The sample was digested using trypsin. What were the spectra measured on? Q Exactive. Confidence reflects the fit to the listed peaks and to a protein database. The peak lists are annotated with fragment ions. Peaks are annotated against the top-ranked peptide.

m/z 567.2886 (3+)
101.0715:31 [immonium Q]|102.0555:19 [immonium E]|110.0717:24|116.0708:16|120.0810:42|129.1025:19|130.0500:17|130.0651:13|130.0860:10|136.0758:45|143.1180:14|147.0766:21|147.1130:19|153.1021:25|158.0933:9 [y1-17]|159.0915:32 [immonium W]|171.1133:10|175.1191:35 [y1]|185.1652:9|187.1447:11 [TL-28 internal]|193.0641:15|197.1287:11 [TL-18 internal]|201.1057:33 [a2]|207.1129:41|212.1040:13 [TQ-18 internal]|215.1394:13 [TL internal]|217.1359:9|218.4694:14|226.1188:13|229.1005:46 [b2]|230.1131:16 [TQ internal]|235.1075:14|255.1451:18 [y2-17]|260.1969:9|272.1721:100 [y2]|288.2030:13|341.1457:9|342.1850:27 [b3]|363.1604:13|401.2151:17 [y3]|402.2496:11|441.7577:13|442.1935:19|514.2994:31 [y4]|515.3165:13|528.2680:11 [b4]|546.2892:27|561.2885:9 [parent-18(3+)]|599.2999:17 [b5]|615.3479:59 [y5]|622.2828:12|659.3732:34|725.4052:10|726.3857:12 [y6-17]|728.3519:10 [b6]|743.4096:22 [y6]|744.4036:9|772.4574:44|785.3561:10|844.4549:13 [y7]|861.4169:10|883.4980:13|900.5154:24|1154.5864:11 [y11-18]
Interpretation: PMIWAEGATQTLEPR (prob. 99%)
Mods: none
Chemical formula: C75H118N20O23S
Explained intensity: 48%
Bond coverage: 12 of 14
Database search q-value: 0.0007